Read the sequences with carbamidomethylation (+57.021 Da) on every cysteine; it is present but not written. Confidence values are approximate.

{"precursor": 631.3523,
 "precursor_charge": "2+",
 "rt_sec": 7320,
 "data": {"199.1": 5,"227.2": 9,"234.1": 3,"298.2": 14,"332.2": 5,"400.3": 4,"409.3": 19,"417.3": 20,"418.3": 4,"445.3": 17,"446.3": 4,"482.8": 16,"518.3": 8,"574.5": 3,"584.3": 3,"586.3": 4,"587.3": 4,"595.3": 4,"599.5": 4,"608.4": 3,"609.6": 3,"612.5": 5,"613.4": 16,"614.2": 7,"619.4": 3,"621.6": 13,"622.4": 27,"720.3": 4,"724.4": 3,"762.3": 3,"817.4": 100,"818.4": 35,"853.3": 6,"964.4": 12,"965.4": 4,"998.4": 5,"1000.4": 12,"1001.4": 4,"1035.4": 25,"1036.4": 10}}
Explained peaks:
| m/z | ion |
|---|---|
| 332.2 | y5 2+ |
| 720.3 | y6 |
| 817.4 | y7 |
| 409.3 | y7 2+ |
| 964.4 | y8 |
| 482.8 | y8 2+ |
| 1035.4 | y9 |
| 518.3 | y9 2+ |
| 227.2 | b2 |
| 298.2 | b3 |
| 445.3 | b4 |
| 599.5 | b6 |
| 199.1 | a2 |
| 417.3 | a4 |
| 622.4 | parent-H2O 2+ |
| 446.3 | b4 isotope |
| 818.4 | y7 isotope |
| 965.4 | y8 isotope |
| 1036.4 | y9 isotope |
Potential peptides:
* LIAFPGDILM[Oxidation]R [99%]
Modifications: oxidation on M10
Theoretical neutral mass: 1260.6900 Da
Share of listed intensity explained: 75%
Bonds covered: 5 of 10
Precursor neutral mass: 1260.690 Da
Order not fixed by the main ion series: D7-R11

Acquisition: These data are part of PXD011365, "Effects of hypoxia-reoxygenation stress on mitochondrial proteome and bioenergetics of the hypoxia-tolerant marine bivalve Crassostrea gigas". The sample under study is from Magallana gigas. Experimental condition: material: gill mitochondria; extract: phosphoprotein-enriched mitochondrial proteins. Digest: trypsin. These are CID spectra. Fragment tolerance: 0.5 m/z.